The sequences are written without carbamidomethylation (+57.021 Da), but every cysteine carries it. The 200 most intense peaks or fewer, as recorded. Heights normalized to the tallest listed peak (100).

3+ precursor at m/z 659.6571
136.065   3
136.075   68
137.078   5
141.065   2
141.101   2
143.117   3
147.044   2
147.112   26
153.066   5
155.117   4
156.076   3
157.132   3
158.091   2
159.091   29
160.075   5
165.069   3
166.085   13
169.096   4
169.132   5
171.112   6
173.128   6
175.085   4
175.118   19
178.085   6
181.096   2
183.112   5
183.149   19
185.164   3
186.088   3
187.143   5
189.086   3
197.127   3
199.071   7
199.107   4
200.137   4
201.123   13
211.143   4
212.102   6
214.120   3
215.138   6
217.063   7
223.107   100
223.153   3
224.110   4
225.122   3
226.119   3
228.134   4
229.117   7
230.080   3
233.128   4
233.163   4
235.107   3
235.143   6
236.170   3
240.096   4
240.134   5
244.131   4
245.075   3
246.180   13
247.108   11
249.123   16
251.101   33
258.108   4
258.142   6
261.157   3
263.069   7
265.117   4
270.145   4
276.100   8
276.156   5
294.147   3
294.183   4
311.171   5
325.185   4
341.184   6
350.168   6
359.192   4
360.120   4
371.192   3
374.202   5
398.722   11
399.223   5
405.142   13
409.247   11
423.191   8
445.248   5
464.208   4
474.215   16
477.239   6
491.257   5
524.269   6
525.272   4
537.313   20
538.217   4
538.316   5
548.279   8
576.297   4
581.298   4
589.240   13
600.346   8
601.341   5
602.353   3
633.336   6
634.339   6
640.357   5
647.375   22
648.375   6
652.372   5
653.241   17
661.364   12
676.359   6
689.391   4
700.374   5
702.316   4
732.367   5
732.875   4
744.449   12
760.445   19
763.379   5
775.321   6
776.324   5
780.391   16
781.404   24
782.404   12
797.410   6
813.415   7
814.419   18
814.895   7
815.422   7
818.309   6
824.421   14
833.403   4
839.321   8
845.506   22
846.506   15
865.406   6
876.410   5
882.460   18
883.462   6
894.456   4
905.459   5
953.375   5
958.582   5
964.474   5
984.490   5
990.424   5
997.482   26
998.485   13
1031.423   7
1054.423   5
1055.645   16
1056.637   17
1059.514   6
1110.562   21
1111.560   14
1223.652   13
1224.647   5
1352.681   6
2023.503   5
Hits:
* SYVM[+15.9949]QELLDTEKDYVK, near certain, 99%
PTMs: oxidation on M4 | Chemical formula: C87H137N19O31S | Calculated monoisotopic mass: 1975.9449 Da | Intensity explained: 36% | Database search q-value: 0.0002 | Protein match: TRIO (MEDL_15684, A0A8S3QWA5) | Species: Mytilus edulis | Precursor neutral mass: 1975.949 Da
Annotation: 223.107 is a2, 136.075 is immonium Y, 251.101 is b2, 147.112 is y1, 997.482 is y8, 781.404 is y6, 1110.562 is y9, 882.460 is y7, 474.215 is internal DTEK, 1111.560 is y9 M+1, 998.485 is y8 M+1, 405.142 is internal M[+15.9949]QE, 246.180 is y2, 1223.652 is y10, 782.404 is y6 M+1, 409.247 is y3, 883.462 is y7 M+1, 1352.681 is y11, 524.269 is y4, 350.168 is b3, 1224.647 is y10 M+1, 652.372 is y5, 732.367 is y12-NH3^2, 137.078 is immonium Y M+1, 732.875 is y12-NH3^2 M+1, 359.192 is internal TEK, 224.110 is a2 M+1, 525.272 is y4 M+1, 371.192 is internal QEL

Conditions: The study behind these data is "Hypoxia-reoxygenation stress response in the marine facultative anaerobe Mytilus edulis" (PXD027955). Species: Mytilus edulis. Sample details: material: digestive gland mitochondria; extract: phosphoprotein enrichment; treatment: normoxic control. Protease for the digest: trypsin. Acquisition instrument: Q Exactive.